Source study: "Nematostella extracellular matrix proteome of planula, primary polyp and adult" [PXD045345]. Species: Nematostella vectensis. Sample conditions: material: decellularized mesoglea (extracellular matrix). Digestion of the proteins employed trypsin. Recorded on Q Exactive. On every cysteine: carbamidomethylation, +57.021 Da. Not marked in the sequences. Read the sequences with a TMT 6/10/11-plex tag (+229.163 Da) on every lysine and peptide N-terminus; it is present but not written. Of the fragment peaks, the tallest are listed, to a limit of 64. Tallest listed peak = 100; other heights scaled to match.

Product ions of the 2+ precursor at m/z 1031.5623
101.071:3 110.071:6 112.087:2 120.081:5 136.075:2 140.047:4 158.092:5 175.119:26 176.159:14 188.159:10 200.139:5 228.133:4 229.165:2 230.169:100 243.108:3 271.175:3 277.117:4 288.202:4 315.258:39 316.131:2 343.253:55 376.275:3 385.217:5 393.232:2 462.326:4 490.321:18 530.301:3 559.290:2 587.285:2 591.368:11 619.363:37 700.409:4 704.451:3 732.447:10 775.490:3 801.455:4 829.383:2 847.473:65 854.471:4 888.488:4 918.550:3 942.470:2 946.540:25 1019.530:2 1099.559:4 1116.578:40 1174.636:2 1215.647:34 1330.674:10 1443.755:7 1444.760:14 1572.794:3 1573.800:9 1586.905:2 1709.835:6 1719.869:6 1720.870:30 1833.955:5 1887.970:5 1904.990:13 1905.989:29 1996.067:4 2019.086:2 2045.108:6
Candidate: IFEIDVPMSTGLQNIR
Match confidence: near certain, 99%
Mods: only the fixed ones
Calculated monoisotopic mass: 2061.1132 Da
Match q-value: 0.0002
Source protein: Grh/CP2 DB domain-containing protein (NEMVEDRAFT_v1g189242, A7SFH3)
Protein positions: 184-199
Taxon: Nematostella vectensis
Residues the ladder does not order: G11-L12, Q13-N14
Fragment matches:
imm(Q)	101.071
imm(R-NH3)	112.087
imm(F)	120.081
y1-NH3	158.092
y1	175.119
internal NI-CO	200.139
internal NI	228.133
tag ion	230.169
internal QN	243.108
y2-NH3	271.175
internal FE	277.117
y2	288.202
a1	315.258
internal PMS	316.131
b1	343.253
y3-NH3	385.217
a2	462.326
b2	490.321
y4	530.301
internal PMSTGL	587.285
a3	591.368
b3	619.363
y6	700.409
a4	704.451
b4	732.447
y7	801.455
b5	847.473
y8	888.488
a6	918.550
b6	946.540
y9	1019.530
y10-NH3	1099.559
y10	1116.578
b8	1174.636
y11	1215.647
y12	1330.674
y13	1443.755
y14	1572.794
y15	1719.869